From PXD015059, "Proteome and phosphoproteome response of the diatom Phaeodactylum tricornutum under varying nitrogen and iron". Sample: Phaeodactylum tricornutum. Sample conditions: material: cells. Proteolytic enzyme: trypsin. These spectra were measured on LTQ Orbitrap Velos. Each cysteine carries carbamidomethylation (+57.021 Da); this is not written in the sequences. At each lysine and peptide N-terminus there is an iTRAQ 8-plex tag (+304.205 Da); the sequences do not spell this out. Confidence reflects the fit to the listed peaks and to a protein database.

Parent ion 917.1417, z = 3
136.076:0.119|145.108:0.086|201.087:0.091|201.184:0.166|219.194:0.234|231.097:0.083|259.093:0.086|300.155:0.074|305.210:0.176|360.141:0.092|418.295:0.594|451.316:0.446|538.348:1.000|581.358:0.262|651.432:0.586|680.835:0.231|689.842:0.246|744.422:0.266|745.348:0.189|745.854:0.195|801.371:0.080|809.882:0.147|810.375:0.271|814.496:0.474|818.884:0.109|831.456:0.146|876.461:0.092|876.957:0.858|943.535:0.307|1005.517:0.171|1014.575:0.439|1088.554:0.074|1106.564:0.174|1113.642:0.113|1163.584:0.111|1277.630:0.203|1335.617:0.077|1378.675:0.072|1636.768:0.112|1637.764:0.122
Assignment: IYYSSSTGNTEQ[+0.9840]VAEYISK (60%); alternatively IYYSSSTGNTEQVAEYISK as its M+1 isotope (35%)
From protein: Flavodoxin-like domain-containing protein (PTTT1_LOCUS35102, A0A8J9X989)
Residues: 41-59
Observed mass: 2748.403 Da
Peak labels under the best match:
451.316 → y1+
538.348 → y2+
651.432 → y3+
814.496 → y4+
943.535 → y5+
1014.575 → y6+
1113.642 → y7+
418.295 → b1+
581.358 → b2+
744.422 → b3+
831.456 → b4+
1005.517 → b6+
1106.564 → b7+
1163.584 → b8+
1277.630 → b9+
1378.675 → b10+
1636.768 → b12+
1088.554 → b7-H2O+
201.087 → internal-AE
231.097 → internal-TE
259.093 → internal-EQ[+0.9840]
300.155 → internal-Q[+0.9840]VA
360.141 → internal-TEQ[+0.9840]
136.076 → imm. Y
305.210 → tag ion
1637.764 → b12+ iso1